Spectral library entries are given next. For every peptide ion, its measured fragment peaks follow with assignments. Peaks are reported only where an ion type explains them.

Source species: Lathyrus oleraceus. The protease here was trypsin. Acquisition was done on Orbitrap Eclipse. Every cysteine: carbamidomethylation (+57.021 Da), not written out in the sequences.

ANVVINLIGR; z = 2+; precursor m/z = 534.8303
86.096/47 (immonium L/I)
158.093/7 (a(2))
169.060/26 (b(2)-17)
175.119/15 (y(1))
186.087/77 (b(2))
228.135/5 (int. IN)
232.140/8 (y(2))
257.162/7 (a(3))
285.156/39 (b(3))
341.219/6 (int. INL)
345.224/7 (y(3))
384.225/8 (b(4))
458.307/8 (y(4))
572.352/41 (y(5))
685.436/100 (y(6))
784.505/99 (y(7))
883.573/24 (y(8))
Probability correct: 0.99

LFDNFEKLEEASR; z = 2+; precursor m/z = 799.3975
120.080/56 (immonium F)
175.119/19 (y(1))
201.087/15 (int. EA)
230.077/12 (int. DN)
233.165/60 (a(2))
261.160/21 (b(2))
333.188/26 (y(3))
376.187/18 (b(3))
377.146/22 (int. FDN)
445.210/10 (y(4)-17)
462.233/38 (y(4))
490.230/15 (b(4))
554.784/10 (y(9)(2+))
591.275/60 (y(5))
603.291/12 (y(10)-17(2+))
611.808/52 (y(10)(2+))
637.300/14 (b(5))
669.325/78 (y(11)(2+))
704.359/93 (y(6))
742.856/71 (y(12)(2+))
790.392/25 (prec-18(2+))
790.888/28 (prec-17(2+))
832.453/92 (y(7))
943.482/11 (y(8)-18)
961.496/100 (y(8))
1108.563/53 (y(9))
1222.610/27 (y(10))
1320.615/20 (y(11)-17)
1337.633/55 (y(11))
Probability correct: 0.99

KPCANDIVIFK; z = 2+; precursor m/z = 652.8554
120.080/28 (immonium F)
129.102/37 (y(1)-18)
130.086/18 (y(1)-17)
147.112/35 (y(1))
208.144/3 (b(2)-18)
209.128/4 (b(2)-17)
226.155/11 (b(2))
230.096/4 (int. PC-28)
258.090/8 (int. PC)
276.170/11 (y(2)-18)
294.181/84 (y(2))
329.128/6 (int. PCA)
400.191/5 (b(7)(2+))
407.266/28 (y(3))
442.229/4 (int. NDIV)
443.170/5 (int. PCAN)
449.727/6 (b(8)(2+))
461.146/5 (int. CAND)
506.334/9 (y(4))
558.198/18 (int. PCAND)
571.269/2 (b(5))
588.808/58 (y(10)(2+))
619.418/11 (y(5))
643.848/23 (prec-18(2+))
668.283/3 (b(6)-18)
669.268/5 (b(6)-17)
671.282/11 (int. PCANDI)
686.293/32 (b(6))
734.445/3 (y(6))
771.382/5 (a(7))
781.361/5 (b(7)-18)
782.351/6 (b(7)-17)
799.376/48 (b(7))
848.487/6 (y(7))
870.449/7 (a(8))
880.434/6 (b(8)-18)
881.419/9 (b(8)-17)
898.445/100 (b(8))
919.524/17 (y(8))
983.532/8 (a(9))
993.516/5 (b(9)-18)
994.502/6 (b(9)-17)
1011.528/60 (b(9))
1079.555/24 (y(9))
1158.595/10 (b(10))
1176.606/32 (y(10))
Probability correct: 0.99